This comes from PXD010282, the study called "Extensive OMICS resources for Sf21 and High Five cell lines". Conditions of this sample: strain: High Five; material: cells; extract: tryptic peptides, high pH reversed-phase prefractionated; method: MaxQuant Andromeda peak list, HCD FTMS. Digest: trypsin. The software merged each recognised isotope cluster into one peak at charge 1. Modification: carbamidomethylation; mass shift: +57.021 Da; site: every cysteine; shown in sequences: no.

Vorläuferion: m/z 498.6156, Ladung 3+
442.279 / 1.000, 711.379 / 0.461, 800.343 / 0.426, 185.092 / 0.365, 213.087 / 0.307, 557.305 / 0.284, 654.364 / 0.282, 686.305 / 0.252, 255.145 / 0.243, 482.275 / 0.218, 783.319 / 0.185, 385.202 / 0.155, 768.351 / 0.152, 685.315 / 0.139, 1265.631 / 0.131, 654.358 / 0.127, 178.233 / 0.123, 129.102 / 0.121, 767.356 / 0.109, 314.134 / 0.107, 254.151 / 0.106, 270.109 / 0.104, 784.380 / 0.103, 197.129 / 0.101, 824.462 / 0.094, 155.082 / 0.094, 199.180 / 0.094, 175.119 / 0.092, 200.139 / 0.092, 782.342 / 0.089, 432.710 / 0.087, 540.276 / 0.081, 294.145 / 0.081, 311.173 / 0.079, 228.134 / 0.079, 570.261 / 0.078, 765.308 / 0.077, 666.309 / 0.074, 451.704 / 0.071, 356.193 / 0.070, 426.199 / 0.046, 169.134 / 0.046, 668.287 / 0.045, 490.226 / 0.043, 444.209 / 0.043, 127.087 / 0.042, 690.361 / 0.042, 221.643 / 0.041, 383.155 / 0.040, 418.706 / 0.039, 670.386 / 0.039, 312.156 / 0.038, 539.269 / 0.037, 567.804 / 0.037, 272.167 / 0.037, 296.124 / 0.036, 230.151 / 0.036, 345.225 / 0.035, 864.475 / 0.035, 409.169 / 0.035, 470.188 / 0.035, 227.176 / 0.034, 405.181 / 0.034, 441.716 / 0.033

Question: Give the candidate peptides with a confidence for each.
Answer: LNDTLLLGPDPLGR, probability 0.98

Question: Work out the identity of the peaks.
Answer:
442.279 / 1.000 y4, 711.379 / 0.461 y7, 800.343 / 0.426 ?, 185.092 / 0.365 ?, 213.087 / 0.307 ?, 557.305 / 0.284 y5, 654.364 / 0.282 ?, 686.305 / 0.252 ?, 255.145 / 0.243 ?, 482.275 / 0.218 ?, 783.319 / 0.185 ?, 385.202 / 0.155 ?, 768.351 / 0.152 ?, 685.315 / 0.139 ?, 1265.631 / 0.131 ?, 654.358 / 0.127 y6, 178.233 / 0.123 ?, 129.102 / 0.121 ?, 767.356 / 0.109 ?, 314.134 / 0.107 ?, 254.151 / 0.106 ?, 270.109 / 0.104 internal-GPD, 784.380 / 0.103 ?, 197.129 / 0.101 ?, 824.462 / 0.094 y8, 155.082 / 0.094 ?, 199.180 / 0.094 ?, 175.119 / 0.092 y1, 200.139 / 0.092 a2, 782.342 / 0.089 ?, 432.710 / 0.087 ?, 540.276 / 0.081 ?, 294.145 / 0.081 ?, 311.173 / 0.079 ?, 228.134 / 0.079 b2, 570.261 / 0.078 ?, 765.308 / 0.077 ?, 666.309 / 0.074 ?, 451.704 / 0.071 ?, 356.193 / 0.070 y7++, 426.199 / 0.046 b4-H2O, 169.134 / 0.046 ?, 668.287 / 0.045 ?, 490.226 / 0.043 ?, 444.209 / 0.043 b4, 127.087 / 0.042 ?, 690.361 / 0.042 ?, 221.643 / 0.041 y4++, 383.155 / 0.040 ?, 418.706 / 0.039 ?, 670.386 / 0.039 ?, 312.156 / 0.038 ?, 539.269 / 0.037 ?, 567.804 / 0.037 ?, 272.167 / 0.037 ?, 296.124 / 0.036 ?, 230.151 / 0.036 ?, 345.225 / 0.035 y3, 864.475 / 0.035 ?, 409.169 / 0.035 ?, 470.188 / 0.035 ?, 227.176 / 0.034 ?, 405.181 / 0.034 ?, 441.716 / 0.033 ?

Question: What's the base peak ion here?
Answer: The peak at m/z 442.279 is the ion y4, which here means the last 4 residues (PLGR), charge 1+.

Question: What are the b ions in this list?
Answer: b2 and b4.

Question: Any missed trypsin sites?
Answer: Missed cleavages: none.